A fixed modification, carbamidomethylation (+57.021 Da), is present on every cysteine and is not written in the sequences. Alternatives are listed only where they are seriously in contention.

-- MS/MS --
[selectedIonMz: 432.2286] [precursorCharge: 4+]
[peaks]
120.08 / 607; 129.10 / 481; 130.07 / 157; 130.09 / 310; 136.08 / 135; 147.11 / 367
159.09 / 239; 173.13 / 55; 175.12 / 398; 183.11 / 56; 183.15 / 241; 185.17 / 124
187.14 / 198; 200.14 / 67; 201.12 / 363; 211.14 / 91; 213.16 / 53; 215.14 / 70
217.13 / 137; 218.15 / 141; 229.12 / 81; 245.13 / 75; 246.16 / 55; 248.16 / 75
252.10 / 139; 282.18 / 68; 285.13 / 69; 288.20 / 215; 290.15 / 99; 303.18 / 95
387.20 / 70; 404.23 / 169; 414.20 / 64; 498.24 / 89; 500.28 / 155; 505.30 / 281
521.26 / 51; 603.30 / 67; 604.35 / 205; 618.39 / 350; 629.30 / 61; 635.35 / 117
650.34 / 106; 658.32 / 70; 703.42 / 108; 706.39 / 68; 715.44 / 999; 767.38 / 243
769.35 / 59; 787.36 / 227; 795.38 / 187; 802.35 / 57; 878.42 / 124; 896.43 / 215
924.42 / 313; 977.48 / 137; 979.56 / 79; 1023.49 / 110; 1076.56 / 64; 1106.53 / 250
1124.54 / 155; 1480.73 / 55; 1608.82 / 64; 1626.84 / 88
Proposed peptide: VELDRDTGHVTVWAK
Est. probability: 0.99
Other candidates: none in contention
Modifications: none; Theoretical neutral mass: 1724.8846 Da; Precursor error: +0.4 ppm; Intensity explained: 27%; Cleavages seen: 7 of 14; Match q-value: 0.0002; Protein: Transcription termination/antitermination protein NusA (nusA, A0ABY3Z2B0); Taxon: Streptomyces rimosus; Measured neutral mass: 1724.885 Da; Order not shown by the fragments: L3-H9, T11-V12
Peak annotations:
- 129.10: y1-H2O
- 130.09: y1-NH3
- 147.11: y1
- 159.09: imm. W
- 200.14: y2-H2O
- 201.12: a2
- 218.15: y2
- 229.12: b2
- 387.20: y3-NH3
- 404.23: y3
- 603.30: b11-H2O²⁺
- 604.35: y5
- 703.42: y6
- 1023.49: b9
- 1608.82: y14-H2O
- 1626.84: y14

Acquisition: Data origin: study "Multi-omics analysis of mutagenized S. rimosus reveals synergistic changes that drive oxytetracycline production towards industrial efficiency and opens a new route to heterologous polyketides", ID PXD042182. Organism: Streptomyces rimosus subsp. rimosus. Recorded for this sample: material: cells. Proteins were cut into peptides with trypsin. Instrument for these spectra: Q Exactive HF. The software merged each recognised isotope cluster into one peak at charge 1.